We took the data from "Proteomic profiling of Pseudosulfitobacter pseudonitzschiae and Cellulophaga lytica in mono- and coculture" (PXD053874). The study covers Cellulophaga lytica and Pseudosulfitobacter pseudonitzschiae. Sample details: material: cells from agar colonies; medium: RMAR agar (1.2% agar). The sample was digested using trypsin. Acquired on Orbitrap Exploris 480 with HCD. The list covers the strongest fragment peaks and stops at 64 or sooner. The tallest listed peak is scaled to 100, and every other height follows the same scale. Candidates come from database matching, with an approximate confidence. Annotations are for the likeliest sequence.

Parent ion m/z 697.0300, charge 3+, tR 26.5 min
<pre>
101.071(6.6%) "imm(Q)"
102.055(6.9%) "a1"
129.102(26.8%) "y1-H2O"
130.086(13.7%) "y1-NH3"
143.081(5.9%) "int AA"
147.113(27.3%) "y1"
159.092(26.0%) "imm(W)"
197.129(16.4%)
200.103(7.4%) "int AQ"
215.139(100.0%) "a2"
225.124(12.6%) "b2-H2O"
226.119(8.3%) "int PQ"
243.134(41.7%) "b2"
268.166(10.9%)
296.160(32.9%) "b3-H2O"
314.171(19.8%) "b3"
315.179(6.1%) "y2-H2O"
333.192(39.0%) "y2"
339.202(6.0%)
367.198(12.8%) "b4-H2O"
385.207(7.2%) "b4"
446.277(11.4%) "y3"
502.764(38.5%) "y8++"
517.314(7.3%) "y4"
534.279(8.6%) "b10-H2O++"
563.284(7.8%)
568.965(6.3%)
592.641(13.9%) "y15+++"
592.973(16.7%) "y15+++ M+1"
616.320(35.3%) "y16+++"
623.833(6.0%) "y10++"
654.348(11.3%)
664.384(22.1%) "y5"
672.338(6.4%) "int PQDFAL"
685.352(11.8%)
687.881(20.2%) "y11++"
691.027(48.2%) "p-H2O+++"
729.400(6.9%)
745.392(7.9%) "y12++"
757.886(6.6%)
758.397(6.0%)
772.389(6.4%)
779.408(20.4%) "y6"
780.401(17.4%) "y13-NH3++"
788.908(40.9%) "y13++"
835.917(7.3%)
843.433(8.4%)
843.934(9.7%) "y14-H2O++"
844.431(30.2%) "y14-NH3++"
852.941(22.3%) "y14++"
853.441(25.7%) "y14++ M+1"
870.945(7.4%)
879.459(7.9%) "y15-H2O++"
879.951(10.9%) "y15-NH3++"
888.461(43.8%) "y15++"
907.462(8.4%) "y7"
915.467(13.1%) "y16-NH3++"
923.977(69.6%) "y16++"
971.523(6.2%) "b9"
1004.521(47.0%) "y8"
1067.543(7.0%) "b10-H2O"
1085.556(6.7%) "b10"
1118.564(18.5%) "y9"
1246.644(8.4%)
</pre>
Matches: {"ELAAQSDKKNPQDFALWK": 0.99}
Mods: none; Molecular formula: C94H145N25O29; Mass error: +2.0 ppm; Matched intensity: 89%; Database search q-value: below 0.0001; Protein: Cysteine--tRNA ligase (cysS, F0RGD0); Residues: 188-205; Organism: Cellulophaga lytica; Measured neutral mass: 2088.068 Da; Order not fixed by the main ion series: E1-L2